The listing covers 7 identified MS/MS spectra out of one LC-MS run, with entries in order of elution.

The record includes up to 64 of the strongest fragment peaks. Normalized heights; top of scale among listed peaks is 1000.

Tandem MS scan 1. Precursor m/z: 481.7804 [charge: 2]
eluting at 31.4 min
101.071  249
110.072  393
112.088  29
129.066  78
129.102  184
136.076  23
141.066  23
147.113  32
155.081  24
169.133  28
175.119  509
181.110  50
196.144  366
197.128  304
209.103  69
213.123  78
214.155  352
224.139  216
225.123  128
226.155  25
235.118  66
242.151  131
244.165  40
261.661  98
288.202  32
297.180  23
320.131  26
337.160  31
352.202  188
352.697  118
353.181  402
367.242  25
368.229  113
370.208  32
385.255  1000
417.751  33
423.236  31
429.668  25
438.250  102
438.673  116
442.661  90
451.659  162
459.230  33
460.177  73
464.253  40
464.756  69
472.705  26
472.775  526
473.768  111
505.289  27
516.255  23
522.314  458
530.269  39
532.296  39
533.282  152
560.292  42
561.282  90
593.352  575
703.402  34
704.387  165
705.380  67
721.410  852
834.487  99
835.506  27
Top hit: QLQAHPLR 0.99
Modifications: none; Molecular formula: C42H71N15O11; Precursor mass error: +0.5 ppm; Intensity explained: 74%
Fragment ions:
a1: 101.071
immonium H: 110.072
immonium R-17: 112.088
y1: 175.119
int AH-28: 181.110
int AH: 209.103
a2: 214.155
b2-18: 224.139
b2-17: 225.123
int HP: 235.118
b2: 242.151
y4(2+): 261.661
y2: 288.202
y5(2+): 297.180
int QAH: 337.160
b3-18: 352.202
y6-17(2+): 352.697
b3-17: 353.181
y3-18: 367.242
y3-17: 368.229
b3: 370.208
y3: 385.255
y7(2+): 417.751
b4-18: 423.236
precursor-18(2+): 472.775
y4-17: 505.289
y4: 522.314
b5-18: 560.292
b5-17: 561.282
y5: 593.352
y6-17: 704.387
y6: 721.410
y7: 834.487

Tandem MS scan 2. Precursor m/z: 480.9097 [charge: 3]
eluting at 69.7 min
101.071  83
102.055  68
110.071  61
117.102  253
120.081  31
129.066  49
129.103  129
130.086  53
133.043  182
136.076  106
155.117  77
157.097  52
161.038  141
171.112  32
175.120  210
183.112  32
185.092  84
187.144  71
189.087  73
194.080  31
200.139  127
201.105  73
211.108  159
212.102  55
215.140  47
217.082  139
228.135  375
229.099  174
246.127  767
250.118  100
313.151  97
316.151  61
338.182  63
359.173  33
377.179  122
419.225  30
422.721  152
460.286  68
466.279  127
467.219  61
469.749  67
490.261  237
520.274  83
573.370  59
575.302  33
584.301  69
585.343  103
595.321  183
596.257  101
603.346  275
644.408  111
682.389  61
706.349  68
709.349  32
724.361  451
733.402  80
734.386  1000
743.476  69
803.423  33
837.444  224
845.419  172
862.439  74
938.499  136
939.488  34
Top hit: C(+57.02)IGATTLEEYRK 0.99
Modifications: carbamidomethylation on C1; Molecular formula: C61H101N17O21S; Precursor mass error: -0.4 ppm; Intensity explained: 33%
Fragment ions:
immonium E: 102.055
y1-18: 129.103
y1-17: 130.086
a1: 133.043
immonium Y: 136.076
a2: 246.127
y6(2+): 419.225
y3: 466.279
y7(2+): 469.749
y8(2+): 520.274
y10-18(2+): 575.302
y10(2+): 584.301
y4: 595.321
y5-18: 706.349
y5: 724.361
y6: 837.444
y7: 938.499
Probable second peptide in the scan: VQMLLSDR/2 at m/z 481.26, with y1 175.120, b2 228.135, b3 359.173, y3 377.179, y4 490.261, b5 585.343, y5 603.346, y6 734.386, y7 862.439

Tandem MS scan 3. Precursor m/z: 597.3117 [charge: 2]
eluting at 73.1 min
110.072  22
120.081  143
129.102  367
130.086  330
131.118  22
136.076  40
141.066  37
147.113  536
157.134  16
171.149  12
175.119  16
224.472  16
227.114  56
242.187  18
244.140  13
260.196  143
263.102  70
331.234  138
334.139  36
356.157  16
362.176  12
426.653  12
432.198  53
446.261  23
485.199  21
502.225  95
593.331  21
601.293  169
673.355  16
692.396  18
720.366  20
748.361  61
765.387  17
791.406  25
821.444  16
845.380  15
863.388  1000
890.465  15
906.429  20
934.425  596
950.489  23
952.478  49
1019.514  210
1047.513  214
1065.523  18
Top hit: SREEVFDALK 0.99
Modifications: none; Molecular formula: C52H84N14O18; Precursor mass error: +0.0 ppm; Intensity explained: 93%
Fragment ions:
immonium F: 120.081
y1-18: 129.102
y1-17: 130.086
y1: 147.113
b2-17: 227.114
y2-18: 242.187
b2: 244.140
y2: 260.196
int FD: 263.102
y3: 331.234
int FDA: 334.139
b3-17: 356.157
b7(2+): 432.198
y4: 446.261
b4-17: 485.199
b4: 502.225
y5: 593.331
b5: 601.293
y6: 692.396
a6: 720.366
b6: 748.361
y7: 821.444
b7-18: 845.380
b7: 863.388
a8: 906.429
b8: 934.425
y8: 950.489
a9: 1019.514
b9: 1047.513

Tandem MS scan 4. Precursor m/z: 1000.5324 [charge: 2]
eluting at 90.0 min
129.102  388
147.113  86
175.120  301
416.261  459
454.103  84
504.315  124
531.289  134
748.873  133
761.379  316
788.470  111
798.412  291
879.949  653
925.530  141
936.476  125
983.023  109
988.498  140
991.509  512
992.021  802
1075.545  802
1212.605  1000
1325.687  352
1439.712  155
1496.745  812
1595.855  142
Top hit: KLYVGNLHSNITEDQLR 0.99
Modifications: none; Molecular formula: C87H142N26O28; Precursor mass error: +0.8 ppm; Intensity explained: 90%
Fragment ions:
y1: 175.120
y3: 416.261
b4: 504.315
y4: 531.289
y13(2+): 748.873
y6: 761.379
b7: 788.470
y14(2+): 798.412
y15(2+): 879.949
b8: 925.530
y16(2+): 936.476
y8: 988.498
precursor-18(2+): 991.509
precursor-17(2+): 992.021
y9: 1075.545
y10: 1212.605
y11: 1325.687
y12: 1439.712
y13: 1496.745

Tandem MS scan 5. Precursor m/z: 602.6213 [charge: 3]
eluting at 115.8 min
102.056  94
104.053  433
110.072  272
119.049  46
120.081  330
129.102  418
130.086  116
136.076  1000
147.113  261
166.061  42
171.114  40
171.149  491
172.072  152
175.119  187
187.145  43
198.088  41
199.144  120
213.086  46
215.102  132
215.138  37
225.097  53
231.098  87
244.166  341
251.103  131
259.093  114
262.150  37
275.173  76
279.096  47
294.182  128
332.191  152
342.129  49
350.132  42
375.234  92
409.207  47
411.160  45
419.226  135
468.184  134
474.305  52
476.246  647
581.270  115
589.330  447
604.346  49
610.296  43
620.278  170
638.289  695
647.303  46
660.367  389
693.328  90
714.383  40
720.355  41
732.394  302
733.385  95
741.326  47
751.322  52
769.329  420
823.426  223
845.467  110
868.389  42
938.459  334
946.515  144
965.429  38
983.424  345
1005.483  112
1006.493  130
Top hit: H(+15.99)AADGLGMVDYALASGGGK 0.99
Modifications: oxidation on H1; Molecular formula: C76H120N22O27S; Precursor mass error: +0.4 ppm; Intensity explained: 65%
Fragment ions:
immonium M: 104.053
immonium H: 110.072
y1-18: 129.102
y1-17: 130.086
immonium Y: 136.076
y1: 147.113
int GL: 171.114
int GGG: 172.072
int VD: 215.102
b2: 225.097
int DY-28: 251.103
int DY: 279.096
int DYA: 350.132
b4: 411.160
int YALA: 419.226
b5: 468.184
y6: 476.246
b6: 581.270
y7: 589.330
a7: 610.296
b7-18: 620.278
b7: 638.289
y8: 660.367
b8-18: 751.322
b8: 769.329
y9: 823.426
b9: 868.389
y10: 938.459
b10: 983.424

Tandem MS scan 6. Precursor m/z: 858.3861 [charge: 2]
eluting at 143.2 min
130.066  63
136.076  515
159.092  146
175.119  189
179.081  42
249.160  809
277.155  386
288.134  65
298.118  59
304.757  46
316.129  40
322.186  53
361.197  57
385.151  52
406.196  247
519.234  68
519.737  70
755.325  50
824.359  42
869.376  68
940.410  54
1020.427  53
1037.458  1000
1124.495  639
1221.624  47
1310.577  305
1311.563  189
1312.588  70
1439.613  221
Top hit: YIEWSPANC(+57.02)YAWR 0.99
Modifications: carbamidomethylation on C9; Molecular formula: C80H106N20O21S; Precursor mass error: +0.8 ppm; Intensity explained: 89%
Fragment ions:
immonium Y: 136.076
immonium W: 159.092
y1: 175.119
a2: 249.160
b2: 277.155
int EW-28: 288.134
int EW-18: 298.118
int EW: 316.129
y2: 361.197
b3: 406.196
y8(2+): 519.234
y8(2+) isotope: 519.737
y5: 755.325
y6: 869.376
y7: 940.410
y8-17: 1020.427
y8: 1037.458
y9: 1124.495
y10: 1310.577
y11: 1439.613

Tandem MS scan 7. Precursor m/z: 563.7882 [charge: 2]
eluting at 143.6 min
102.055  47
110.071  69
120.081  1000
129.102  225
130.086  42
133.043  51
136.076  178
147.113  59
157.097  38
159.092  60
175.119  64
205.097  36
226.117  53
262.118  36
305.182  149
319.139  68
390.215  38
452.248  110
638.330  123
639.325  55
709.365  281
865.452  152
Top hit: GGFGVAWFSAK 0.99
Modifications: none; Molecular formula: C55H75N13O13; Precursor mass error: +1.0 ppm; Intensity explained: 81%
Fragment ions:
immonium F: 120.081
y1-18: 129.102
y1-17: 130.086
y1: 147.113
int GV: 157.097
immonium W: 159.092
int GF: 205.097
b3: 262.118
y3: 305.182
b4: 319.139
y4: 452.248
y5: 638.330
y6: 709.365
y8: 865.452

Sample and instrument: Protease used: trypsin. What were the spectra measured on? Q Exactive.